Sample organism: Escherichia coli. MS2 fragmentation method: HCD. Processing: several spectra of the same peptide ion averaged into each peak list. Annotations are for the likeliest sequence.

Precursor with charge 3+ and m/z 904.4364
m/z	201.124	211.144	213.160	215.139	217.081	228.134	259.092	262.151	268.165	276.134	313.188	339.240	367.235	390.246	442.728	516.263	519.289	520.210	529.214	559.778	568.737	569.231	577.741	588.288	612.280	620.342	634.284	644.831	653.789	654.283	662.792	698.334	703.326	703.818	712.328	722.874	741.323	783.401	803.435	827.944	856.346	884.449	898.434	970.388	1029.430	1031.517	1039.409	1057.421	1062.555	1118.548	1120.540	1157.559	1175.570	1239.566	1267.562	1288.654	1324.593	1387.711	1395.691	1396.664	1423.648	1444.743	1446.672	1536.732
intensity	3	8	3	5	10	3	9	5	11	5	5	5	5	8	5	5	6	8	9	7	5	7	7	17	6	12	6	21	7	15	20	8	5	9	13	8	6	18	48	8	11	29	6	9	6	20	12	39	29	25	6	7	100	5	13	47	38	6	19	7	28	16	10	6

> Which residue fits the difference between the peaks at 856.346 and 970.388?
Between the peaks lies a gap of 114.042, matching asparagine (N), for which the residue mass is 114.043.

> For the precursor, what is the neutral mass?
Computed: 2710.287 Da. Method: (m/z − 1.00728) × 3.

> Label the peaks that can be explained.
262.151 -> y2+; 390.246 -> y3+; 519.289 -> y4+; 620.342 -> y5+; 783.401 -> y6+; 884.449 -> y7+; 442.728 -> y7++; 1031.517 -> y8+; 516.263 -> y8++; 1118.548 -> y9+; 559.778 -> y9++; 1175.570 -> y10+; 588.288 -> y10++; 1288.654 -> y11+; 644.831 -> y11++; 1387.711 -> y12+; 1444.743 -> y13+; 722.874 -> y13++; 827.944 -> y15++; 612.280 -> b4+; 741.323 -> b5+; 856.346 -> b6+; 970.388 -> b7+; 1057.421 -> b8+; 529.214 -> b8++; 577.741 -> b9++; 1267.562 -> b10+; 634.284 -> b10++; 1324.593 -> b11+; 662.792 -> b11++; 1423.648 -> b12+; 712.328 -> b12++; 1536.732 -> b13+; 1157.559 -> y10-H2O+; 1039.409 -> b8-H2O+; 520.210 -> b8-H2O++; 568.737 -> b9-H2O++; 569.231 -> b9-NH3++; 653.789 -> b11-H2O++; 654.283 -> b11-NH3++; 703.326 -> b12-H2O++; 703.818 -> b12-NH3++; 1029.430 -> a8+; 1239.566 -> a10+; 898.434 -> precursor-H2O+++; 211.144 -> internal PL; 213.160 -> internal VI; 259.092 -> internal EE; 268.165 -> internal PLG; 367.235 -> internal PLGV

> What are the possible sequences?
YRYEEDNSPLGVIGSFTYTEKSR
P(correct): 99%
Could also be: nothing close

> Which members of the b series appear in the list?
b4, b5, b6, b7, b8, b9, b10, b11, b12 and b13.

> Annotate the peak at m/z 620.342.
Peak at m/z 620.342, assigned y5+: the last 5 residues (TEKSR), charge 1+.